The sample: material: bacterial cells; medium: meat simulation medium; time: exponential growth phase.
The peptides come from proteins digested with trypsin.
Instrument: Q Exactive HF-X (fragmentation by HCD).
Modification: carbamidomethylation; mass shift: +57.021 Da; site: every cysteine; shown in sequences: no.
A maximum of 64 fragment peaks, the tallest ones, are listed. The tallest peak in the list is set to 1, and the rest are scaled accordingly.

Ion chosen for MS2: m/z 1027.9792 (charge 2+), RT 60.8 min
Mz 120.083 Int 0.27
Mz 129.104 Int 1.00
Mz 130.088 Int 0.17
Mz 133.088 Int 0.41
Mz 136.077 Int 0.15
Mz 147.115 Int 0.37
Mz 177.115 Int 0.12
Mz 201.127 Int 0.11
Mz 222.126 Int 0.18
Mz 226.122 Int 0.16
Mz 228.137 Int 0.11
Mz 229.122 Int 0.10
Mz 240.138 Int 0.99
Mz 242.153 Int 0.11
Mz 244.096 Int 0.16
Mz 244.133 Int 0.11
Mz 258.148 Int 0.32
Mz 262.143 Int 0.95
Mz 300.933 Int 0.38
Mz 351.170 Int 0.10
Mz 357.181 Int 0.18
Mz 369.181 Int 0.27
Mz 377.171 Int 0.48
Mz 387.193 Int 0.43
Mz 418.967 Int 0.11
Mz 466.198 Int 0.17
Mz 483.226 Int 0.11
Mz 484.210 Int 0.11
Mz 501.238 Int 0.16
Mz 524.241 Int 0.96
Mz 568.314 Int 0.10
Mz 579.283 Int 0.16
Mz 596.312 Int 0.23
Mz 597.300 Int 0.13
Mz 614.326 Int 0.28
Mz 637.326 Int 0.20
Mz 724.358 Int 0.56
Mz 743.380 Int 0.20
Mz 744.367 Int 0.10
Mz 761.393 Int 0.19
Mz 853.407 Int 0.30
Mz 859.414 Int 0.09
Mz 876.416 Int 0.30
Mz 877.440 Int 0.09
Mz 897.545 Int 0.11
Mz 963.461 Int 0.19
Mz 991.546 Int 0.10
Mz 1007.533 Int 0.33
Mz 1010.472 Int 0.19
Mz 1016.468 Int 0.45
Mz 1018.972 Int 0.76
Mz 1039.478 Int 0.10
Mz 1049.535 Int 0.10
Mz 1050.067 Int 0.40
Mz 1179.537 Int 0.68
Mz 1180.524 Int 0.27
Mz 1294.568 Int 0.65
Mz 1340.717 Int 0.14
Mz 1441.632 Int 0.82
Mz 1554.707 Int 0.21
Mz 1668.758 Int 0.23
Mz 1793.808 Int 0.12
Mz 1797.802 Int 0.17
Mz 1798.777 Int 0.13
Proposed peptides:
#1 EKENLFDYYESIFDDK 0.99
Chemical formula: C94H131N19O33; Error: +13.7 ppm; Explained intensity: 78%; Bonds covered: 15 of 15; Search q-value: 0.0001; From protein: Pitrilysin family protein (RAK27_06505, A0AAW9K1V1); Position in protein: 133-148; Organism: Carnobacterium maltaromaticum
Peak assignments: {"120.08": "imm F", "129.10": "y_1-H2O", "130.09": "y_1-NH3", "136.08": "imm Y", "147.12": "y_1", "201.13": "internal SI", "228.14": "internal NL", "240.14": "b_2-H2O", "244.10": "internal EN", "244.13": "y_2-H2O", "258.15": "b_2", "262.14": "y_2", "357.18": "internal ENL", "369.18": "b_3-H2O", "377.17": "y_3", "387.19": "b_3", "483.23": "b_4-H2O", "484.21": "b_4-NH3", "501.24": "b_4", "524.24": "y_4", "596.31": "b_5-H2O", "597.30": "b_5-NH3", "614.33": "b_5", "637.33": "y_5", "724.36": "y_6", "743.38": "b_6-H2O", "744.37": "b_6-NH3", "761.39": "b_6", "853.41": "y_7", "876.42": "b_7", "963.46": "y_15^2", "1016.47": "y_8", "1018.97": "parent-H2O^2", "1039.48": "b_8", "1179.54": "y_9", "1294.57": "y_10", "1441.63": "y_11", "1554.71": "y_12", "1668.76": "y_13", "1793.81": "b_14", "1797.80": "y_14"}